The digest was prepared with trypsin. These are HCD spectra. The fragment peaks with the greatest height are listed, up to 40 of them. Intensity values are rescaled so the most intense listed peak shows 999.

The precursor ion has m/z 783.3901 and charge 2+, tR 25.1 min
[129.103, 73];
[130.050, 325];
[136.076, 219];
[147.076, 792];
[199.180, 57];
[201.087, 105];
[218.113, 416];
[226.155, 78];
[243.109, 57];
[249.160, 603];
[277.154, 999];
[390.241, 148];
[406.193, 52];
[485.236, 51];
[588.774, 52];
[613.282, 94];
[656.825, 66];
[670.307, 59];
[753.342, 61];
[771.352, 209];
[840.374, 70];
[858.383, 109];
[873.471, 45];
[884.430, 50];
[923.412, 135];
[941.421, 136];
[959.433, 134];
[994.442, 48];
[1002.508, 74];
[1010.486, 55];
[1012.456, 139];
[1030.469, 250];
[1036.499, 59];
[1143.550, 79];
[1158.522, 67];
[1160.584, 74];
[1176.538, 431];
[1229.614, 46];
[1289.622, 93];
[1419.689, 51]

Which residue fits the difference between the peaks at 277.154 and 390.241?
Difference 113.087, in line with leucine or isoleucine (L/I) (residue mass 113.084).

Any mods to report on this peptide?
No, none.

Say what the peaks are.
[(147.076, "y1"), (218.113, "y2"), (406.193, "y4"), (1176.538, "y11"), (588.774, "y11^2"), (1289.622, "y12"), (277.154, "b2"), (390.241, "b3"), (873.471, "b7"), (1002.508, "b8"), (1160.584, "b10"), (1419.689, "b13"), (130.050, "y1-NH3"), (201.087, "y2-NH3"), (1158.522, "y11-H2O"), (1143.550, "b10-NH3"), (1229.614, "b11-H2O"), (249.160, "a2"), (226.155, "PK internal"), (613.282, "PKEEE internal"), (670.307, "PKEEEG internal"), (136.076, "Y immonium")]

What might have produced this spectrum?
YLLPKEEEGTSTAQ (almost certain)

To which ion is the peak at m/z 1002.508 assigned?
At m/z 1002.508 the ion is b8, which denotes the first 8 residues (YLLPKEEE), charge 1+.

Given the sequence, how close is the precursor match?
The calculated m/z equals 783.3883; accordingly, the error equals +2.3 ppm.

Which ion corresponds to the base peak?
m/z 277.154 represents b2, namely the first 2 residues (YL), charge 1+.